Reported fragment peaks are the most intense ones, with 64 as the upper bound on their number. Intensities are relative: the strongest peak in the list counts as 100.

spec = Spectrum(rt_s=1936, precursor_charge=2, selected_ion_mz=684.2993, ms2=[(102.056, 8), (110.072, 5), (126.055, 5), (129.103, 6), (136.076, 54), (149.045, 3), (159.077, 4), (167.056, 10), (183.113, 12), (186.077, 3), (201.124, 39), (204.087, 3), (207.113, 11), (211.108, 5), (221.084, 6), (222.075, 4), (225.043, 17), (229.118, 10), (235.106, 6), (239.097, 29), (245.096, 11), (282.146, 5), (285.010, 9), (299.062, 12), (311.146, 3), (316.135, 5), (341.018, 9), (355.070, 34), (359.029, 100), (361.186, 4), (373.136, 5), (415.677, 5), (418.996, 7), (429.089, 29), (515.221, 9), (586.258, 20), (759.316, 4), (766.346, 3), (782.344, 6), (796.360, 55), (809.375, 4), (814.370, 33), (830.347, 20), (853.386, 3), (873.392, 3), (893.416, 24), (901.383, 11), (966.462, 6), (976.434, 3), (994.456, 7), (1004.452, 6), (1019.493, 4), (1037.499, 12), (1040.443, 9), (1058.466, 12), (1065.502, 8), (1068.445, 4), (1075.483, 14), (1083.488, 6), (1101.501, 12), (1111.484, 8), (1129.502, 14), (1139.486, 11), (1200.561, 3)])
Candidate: EVAGGREDPM[+15.9949]AYG, probability 90%
Modifications: oxidation on M10 | Theoretical neutral mass: 1366.5823 Da | Precursor mass error: +1.3 ppm | Share of listed intensity explained: 41% | Cleavages seen: 5 of 12 | Source protein: Ameloblastin (AMBN, Q9NP70) | Species: Homo sapiens | Precursor neutral mass: 1366.584 Da
Peaks accounted for:
- 102.056: a1
- 136.076: immonium Y
- 201.124: a2
- 211.108: b2-18
- 229.118: b2
- 282.146: b3-18
- 316.135: PM[+15.9949]A internal
- 796.360: b8-18
- 814.370: b8
- 893.416: b9-18
- 1004.452: y10-64
- 1040.443: b10-18
- 1058.466: b10
- 1065.502: b11-64
- 1068.445: y10
- 1075.483: y11-64
- 1101.501: a11
- 1111.484: b11-18
- 1129.502: b11
- 1139.486: y11

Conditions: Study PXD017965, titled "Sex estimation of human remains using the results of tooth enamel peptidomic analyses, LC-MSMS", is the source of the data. Biological source: Homo sapiens. Enamel etched with 1.5 M HCl (three 4-min or one 10-min incubation), dried, desalted on SDB-XC StageTips; nanoLC on 50 cm C18 column, Q Exactive Plus, data-dependent HCD MS/MS. Sample conditions: material: tooth enamel (archaeological remains). Take into account that no protease digestion was applied to these peptides.